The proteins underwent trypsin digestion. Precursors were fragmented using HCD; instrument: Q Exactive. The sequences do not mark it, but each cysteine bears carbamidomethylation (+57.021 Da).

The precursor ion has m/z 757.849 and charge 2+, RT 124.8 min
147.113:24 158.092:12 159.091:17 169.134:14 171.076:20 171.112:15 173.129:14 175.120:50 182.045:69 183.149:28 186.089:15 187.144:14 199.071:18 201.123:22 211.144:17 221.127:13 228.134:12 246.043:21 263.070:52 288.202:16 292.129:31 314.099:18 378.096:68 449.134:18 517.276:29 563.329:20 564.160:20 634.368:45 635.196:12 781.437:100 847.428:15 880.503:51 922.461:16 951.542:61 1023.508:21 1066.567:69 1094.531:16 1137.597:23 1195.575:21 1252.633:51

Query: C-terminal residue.
R, that is, arginine.

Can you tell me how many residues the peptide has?
The peptide has 13 residues.

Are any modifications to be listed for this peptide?
Yes, it is modified: oxidation on M2.

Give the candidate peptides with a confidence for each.
DM(+15.99)DADAVFAFQLR (near certain, 99%)

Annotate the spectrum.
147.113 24 ?
158.092 12 y1-NH3
159.091 17 ?
169.134 14 ?
171.076 20 ?
171.112 15 int(AV)
173.129 14 ?
175.120 50 y1
182.045 69 ?
183.149 28 ?
186.089 15 ?
187.144 14 ?
199.071 18 b2-CH4SO
201.123 22 ?
211.144 17 ?
221.127 13 ?
228.134 12 ?
246.043 21 ?
263.070 52 b2
288.202 16 y2
292.129 31 ?
314.099 18 b3-CH4SO
378.096 68 b3
449.134 18 b4
517.276 29 ?
563.329 20 y4
564.160 20 b5
634.368 45 y5
635.196 12 b6
781.437 100 y6
847.428 15 ?
880.503 51 y7
922.461 16 ?
951.542 61 y8
1023.508 21 ?
1066.567 69 y9
1094.531 16 ?
1137.597 23 y10
1195.575 21 ?
1252.633 51 y11